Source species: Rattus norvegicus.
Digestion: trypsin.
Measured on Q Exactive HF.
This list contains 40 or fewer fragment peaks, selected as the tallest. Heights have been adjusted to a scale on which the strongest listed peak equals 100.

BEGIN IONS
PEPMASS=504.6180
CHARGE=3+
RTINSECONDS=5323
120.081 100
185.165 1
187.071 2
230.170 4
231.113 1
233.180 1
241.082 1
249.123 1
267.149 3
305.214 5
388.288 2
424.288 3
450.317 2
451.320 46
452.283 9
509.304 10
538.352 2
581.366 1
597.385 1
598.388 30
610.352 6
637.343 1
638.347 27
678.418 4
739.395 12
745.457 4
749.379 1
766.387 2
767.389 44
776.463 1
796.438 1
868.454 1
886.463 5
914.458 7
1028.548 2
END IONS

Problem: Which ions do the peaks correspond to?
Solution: 451.32 y1 | 598.39 y2 | 745.46 y3 | 452.28 b1 | 509.30 b2 | 638.35 b3 | 767.39 b4 | 914.46 b5 | 581.37 y2-NH3 | 749.38 b4-H2O | 424.29 a1 | 610.35 a3 | 739.40 a4 | 886.46 a5 | 187.07 int(GE) | 120.08 immonium F | 305.21 whole tag

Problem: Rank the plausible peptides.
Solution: [+304.2071]-FGEEFFK[+304.2071], probability 0.99

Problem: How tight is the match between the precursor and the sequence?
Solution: Error +0.3 ppm vs. calculated m/z 504.6178.